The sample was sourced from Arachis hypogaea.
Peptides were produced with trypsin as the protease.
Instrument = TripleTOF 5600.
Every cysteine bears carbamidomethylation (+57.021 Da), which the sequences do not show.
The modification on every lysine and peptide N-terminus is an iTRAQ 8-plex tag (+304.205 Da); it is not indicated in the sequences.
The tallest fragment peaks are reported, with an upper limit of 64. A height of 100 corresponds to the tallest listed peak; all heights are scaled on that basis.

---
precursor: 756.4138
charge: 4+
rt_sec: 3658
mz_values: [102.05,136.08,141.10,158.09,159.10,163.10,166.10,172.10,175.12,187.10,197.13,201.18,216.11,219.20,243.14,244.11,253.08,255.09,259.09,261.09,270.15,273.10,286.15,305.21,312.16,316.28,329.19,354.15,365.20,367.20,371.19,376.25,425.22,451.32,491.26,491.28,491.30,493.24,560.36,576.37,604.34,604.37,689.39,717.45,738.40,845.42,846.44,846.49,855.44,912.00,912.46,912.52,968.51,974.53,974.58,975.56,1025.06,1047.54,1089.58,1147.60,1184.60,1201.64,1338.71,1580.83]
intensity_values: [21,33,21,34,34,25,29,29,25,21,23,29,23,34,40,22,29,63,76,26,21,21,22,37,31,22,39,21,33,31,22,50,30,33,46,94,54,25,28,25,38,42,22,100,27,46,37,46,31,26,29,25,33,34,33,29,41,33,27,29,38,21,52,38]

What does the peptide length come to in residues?
It contains 24 residues.

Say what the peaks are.
175.12 → y1
329.19 → y3
845.42 → y8
1201.64 → y11
1338.71 → y12
1580.83 → y14
855.44 → y15++
912.00 → y16++
968.51 → y17++
1025.06 → y18++
376.25 → b1
491.28 → b2
604.37 → b3
717.45 → b4
846.49 → b5
974.53 → b6
158.09 → y1-NH3
312.16 → y3-NH3
1184.60 → y11-NH3
846.44 → y15-H2O++
576.37 → a3
243.14 → internal LE
371.19 → internal LEQ
102.05 → immonium E
136.08 → immonium Y
305.21 → intact tag

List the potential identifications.
ADILEQLILELEHSIRPAGQYPGR [almost certain]

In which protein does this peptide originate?
N-alpha-acetyltransferase (Ahy_A09g046590, A0A445BQD0), residues 347 to 370.

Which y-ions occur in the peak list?
y1, y3, y8, y11, y12, y14, y15, y16, y17 and y18.

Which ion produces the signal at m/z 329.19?
m/z 329.19: y3, the last 3 residues (PGR), charge 1+.

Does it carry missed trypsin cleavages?
No.